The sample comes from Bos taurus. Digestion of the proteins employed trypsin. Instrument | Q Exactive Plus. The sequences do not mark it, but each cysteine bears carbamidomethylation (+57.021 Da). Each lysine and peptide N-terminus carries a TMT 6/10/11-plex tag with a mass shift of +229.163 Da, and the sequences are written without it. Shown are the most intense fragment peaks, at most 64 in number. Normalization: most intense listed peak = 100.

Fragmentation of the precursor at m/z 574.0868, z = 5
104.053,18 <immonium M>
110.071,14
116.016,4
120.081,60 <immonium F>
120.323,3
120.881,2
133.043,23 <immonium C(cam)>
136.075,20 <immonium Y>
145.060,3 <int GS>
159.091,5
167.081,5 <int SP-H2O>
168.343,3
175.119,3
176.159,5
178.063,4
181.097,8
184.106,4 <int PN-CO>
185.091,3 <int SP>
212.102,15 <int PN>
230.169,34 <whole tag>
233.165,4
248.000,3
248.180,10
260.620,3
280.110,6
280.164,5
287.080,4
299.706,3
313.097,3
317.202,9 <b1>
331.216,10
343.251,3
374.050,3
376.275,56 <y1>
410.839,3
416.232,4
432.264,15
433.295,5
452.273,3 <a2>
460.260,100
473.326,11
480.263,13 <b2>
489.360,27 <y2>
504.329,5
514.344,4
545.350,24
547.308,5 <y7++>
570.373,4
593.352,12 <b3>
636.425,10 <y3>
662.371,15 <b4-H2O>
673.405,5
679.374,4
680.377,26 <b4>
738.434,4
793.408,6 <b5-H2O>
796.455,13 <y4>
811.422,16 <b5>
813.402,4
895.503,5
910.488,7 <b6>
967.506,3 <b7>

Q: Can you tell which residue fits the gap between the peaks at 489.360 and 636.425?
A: The interval measures 147.065 and matches phenylalanine (F), residue mass 147.068.

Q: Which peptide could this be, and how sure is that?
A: SYLSMVGSCCTSPNPTVCFLK
Match confidence: very high, 99%